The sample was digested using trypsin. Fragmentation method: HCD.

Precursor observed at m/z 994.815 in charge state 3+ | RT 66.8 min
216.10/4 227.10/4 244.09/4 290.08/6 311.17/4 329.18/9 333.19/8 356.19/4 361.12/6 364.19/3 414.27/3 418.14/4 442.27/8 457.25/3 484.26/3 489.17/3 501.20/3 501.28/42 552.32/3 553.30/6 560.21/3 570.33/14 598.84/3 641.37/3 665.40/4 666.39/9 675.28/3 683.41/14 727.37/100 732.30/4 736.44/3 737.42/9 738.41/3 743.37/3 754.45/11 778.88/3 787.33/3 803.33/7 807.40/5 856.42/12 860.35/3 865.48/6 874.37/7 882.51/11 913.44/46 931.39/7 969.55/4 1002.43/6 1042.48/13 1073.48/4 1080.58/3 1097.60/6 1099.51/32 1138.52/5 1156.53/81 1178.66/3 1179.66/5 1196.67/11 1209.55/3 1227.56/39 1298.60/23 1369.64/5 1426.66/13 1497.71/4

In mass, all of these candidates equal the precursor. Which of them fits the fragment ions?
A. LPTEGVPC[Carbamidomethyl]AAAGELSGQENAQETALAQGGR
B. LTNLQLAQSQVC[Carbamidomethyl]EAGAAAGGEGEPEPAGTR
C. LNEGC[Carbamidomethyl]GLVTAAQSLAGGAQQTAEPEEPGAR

B. Count of matched b and y ions: 0 for A, 23 for B and 1 for C.

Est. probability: 99%
Labelled peaks: 216.10 = internal-TN, 227.10 = internal-EP, 244.09 = internal-GGE, 290.08 = internal-C[Carbamidomethyl]E, 311.17 = b3-H2O, 329.18 = b3, 333.19 = y3, 356.19 = internal-NLQ, 361.12 = internal-C[Carbamidomethyl]EA, 364.19 = y7++, 414.27 = a4, 418.14 = internal-C[Carbamidomethyl]EAG, 442.27 = b4, 484.26 = y5-NH3, 501.28 = y5, 552.32 = b5-H2O, 553.30 = b5-NH3, 570.33 = b5, 665.40 = b6-H2O, 666.39 = b6-NH3, 683.41 = b6, 727.37 = y7, 736.44 = b7-H2O, 737.42 = b7-NH3, 754.45 = b7, 856.42 = y8, 865.48 = b8-NH3, 882.51 = b8, 913.44 = y9, 969.55 = b9, 1042.48 = y10, 1080.58 = b10-NH3, 1097.60 = b10, 1099.51 = y11, 1138.52 = y12-H2O, 1156.53 = y12, 1178.66 = b11-H2O, 1196.67 = b11, 1209.55 = y13-H2O, 1227.56 = y13, 1298.60 = y14, 1369.64 = y15, 1426.66 = y16, 1497.71 = y17